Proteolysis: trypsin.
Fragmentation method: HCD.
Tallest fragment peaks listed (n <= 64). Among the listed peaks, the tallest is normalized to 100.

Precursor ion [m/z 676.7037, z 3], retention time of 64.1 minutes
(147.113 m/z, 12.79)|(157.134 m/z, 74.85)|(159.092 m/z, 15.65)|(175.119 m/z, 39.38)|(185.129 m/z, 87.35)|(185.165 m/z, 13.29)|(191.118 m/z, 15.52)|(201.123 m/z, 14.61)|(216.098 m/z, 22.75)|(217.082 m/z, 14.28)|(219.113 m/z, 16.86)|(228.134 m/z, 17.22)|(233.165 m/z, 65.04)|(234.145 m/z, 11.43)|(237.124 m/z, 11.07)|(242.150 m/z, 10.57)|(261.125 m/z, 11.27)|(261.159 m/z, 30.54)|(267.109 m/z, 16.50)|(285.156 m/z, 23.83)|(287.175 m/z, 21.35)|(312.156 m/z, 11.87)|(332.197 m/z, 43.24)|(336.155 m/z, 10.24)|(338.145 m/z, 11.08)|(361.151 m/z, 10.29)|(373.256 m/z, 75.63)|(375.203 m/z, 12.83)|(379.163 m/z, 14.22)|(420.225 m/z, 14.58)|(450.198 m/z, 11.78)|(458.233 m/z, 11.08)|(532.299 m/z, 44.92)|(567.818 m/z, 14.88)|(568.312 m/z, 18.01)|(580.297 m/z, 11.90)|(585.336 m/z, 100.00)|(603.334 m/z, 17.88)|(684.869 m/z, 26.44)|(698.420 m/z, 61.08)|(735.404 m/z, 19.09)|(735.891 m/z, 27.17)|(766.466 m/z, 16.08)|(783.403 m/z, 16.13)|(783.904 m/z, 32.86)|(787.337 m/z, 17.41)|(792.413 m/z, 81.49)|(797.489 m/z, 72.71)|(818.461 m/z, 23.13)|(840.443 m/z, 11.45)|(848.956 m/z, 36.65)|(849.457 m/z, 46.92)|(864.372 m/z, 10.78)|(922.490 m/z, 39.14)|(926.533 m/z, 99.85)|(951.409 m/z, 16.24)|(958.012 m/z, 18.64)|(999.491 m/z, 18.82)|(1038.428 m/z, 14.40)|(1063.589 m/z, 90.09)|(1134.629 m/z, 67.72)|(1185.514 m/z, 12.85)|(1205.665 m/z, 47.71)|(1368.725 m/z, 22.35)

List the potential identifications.
LAFLNTYAAHEVLPDVVR
Estimated confidence: almost certain

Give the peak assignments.
y1+	175.119
y3+	373.256
y5+	585.336
y6+	698.420
y7+	797.489
y8+	926.533
y9+	1063.589
y9++	532.299
y10+	1134.629
y10++	567.818
y11+	1205.665
y11++	603.334
y12+	1368.725
y12++	684.869
y14++	792.413
y15++	848.956
y16++	922.490
y17++	958.012
b2+	185.129
b3+	332.197
y5-NH3+	568.312
y14-H2O++	783.403
y14-NH3++	783.904
y15-NH3++	840.443
a2+	157.134
internal AF-CO	191.118
internal NT	216.098
internal AF	219.113
internal LN	228.134
internal FL-CO	233.165
internal FL	261.159
internal HE	267.109
internal PDV	312.156
internal TYA	336.155
internal AHE	338.145
internal NTY-H2O	361.151
internal FLN	375.203
internal NTY	379.163
internal NTYA	450.198
y15++ 13C	849.457

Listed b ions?
b2 and b3.